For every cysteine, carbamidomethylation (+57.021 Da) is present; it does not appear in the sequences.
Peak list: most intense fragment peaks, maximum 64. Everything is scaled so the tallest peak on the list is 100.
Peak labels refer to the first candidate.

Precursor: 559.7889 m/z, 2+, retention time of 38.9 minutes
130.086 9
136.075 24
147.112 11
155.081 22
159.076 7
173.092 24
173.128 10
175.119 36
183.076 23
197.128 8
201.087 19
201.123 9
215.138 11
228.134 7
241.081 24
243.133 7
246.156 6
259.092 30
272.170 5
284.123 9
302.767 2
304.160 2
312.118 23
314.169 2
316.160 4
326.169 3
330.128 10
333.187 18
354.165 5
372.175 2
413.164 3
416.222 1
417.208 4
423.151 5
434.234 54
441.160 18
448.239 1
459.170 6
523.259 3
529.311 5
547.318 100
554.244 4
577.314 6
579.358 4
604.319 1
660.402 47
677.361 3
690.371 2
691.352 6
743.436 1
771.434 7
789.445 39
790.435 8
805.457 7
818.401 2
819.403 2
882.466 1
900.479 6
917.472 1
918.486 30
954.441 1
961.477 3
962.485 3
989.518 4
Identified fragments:
* 547.318 = y5
* 434.234 = y4
* 660.402 = y6
* 789.445 = y7
* 175.119 = y1
* 259.092 = internal EE
* 918.486 = y8
* 173.092 = a2
* 241.081 = internal EE-18
* 312.118 = b3-18
* 183.076 = b2-18
* 201.087 = b2
* 441.160 = b4-18
* 333.187 = y3
* 215.138 = internal LT
* 330.128 = b3
* 197.128 = internal LT-18
* 243.133 = internal EI
* 159.076 = internal SA
* 771.434 = y7-18
* 246.156 = y2
* 900.479 = y8-18
* 459.170 = b4
* 529.311 = y5-18
* 354.165 = internal EEI-18
* 316.160 = y3-17
* 989.518 = y9
* 417.208 = y4-17
* 554.244 = b5-18
* 372.175 = internal EEI
* 416.222 = y4-18
Best candidate: EAEEILTSAR
Conf.: near certain, 99%
Runners-up: n/a
Chemical formula: C46H79N13O19; Theoretical neutral mass: 1117.5615 Da; Explained intensity: 76%; Cleavages seen: 9 of 9; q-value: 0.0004; Neutral mass: 1117.563 Da; Stretches of unproven order: none

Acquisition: Experimental condition: organism: Homo sapiens (ancient); material: dental calculus; extract: demineralized, SP3 protein extraction. Peptides were generated by digestion with trypsin. Mass spectrometer used: Q Exactive.